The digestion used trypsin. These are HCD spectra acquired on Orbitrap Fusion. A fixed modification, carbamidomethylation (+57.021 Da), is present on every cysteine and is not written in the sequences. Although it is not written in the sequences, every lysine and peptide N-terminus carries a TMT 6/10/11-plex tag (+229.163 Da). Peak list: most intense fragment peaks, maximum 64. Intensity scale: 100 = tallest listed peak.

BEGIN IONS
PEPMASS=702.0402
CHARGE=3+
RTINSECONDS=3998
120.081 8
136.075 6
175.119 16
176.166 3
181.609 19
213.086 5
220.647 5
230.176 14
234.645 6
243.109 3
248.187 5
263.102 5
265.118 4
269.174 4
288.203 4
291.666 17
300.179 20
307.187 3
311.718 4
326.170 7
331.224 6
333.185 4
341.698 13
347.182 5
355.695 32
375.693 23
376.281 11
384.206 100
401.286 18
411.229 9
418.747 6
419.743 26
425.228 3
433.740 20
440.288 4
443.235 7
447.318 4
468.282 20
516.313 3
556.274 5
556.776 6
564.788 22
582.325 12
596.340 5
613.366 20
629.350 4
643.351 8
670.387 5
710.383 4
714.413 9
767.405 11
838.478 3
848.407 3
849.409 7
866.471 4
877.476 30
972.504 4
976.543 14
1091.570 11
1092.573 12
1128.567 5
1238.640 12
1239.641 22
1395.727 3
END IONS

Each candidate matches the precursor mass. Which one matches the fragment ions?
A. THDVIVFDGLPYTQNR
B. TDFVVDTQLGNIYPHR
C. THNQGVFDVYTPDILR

Select C (THNQGVFDVYTPDILR). Matched b and y ions: 4 for A, 2 for B and 24 for C.

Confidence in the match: 99%
Matched peaks: immonium F at 120.081 | immonium Y at 136.075 | y1 at 175.119 | internal-PD at 213.086 | b2^2 at 234.645 | internal-NQ at 243.109 | internal-FD at 263.102 | internal-YT at 265.118 | y2 at 288.203 | b3^2 at 291.666 | y5^2 at 307.187 | internal-PDI at 326.170 | b1 at 331.224 | b4-NH3^2 at 347.182 | b4^2 at 355.695 | b5-NH3^2 at 375.693 | b5^2 at 384.206 | y3 at 401.286 | b6-NH3^2 at 425.228 | b6^2 at 433.740 | a2 at 440.288 | b2 at 468.282 | y4 at 516.313 | b8-NH3^2 at 556.274 | b8-NH3^2 iso1 at 556.776 | b8^2 at 564.788 | b3 at 582.325 | y5-NH3 at 596.340 | y5 at 613.366 | b4 at 710.383 | y6 at 714.413 | b5 at 767.405 | a6 at 838.478 | b6 at 866.471 | y7 at 877.476 | y8 at 976.543 | y9 at 1091.570 | y9 iso1 at 1092.573 | b8 at 1128.567 | y10 at 1238.640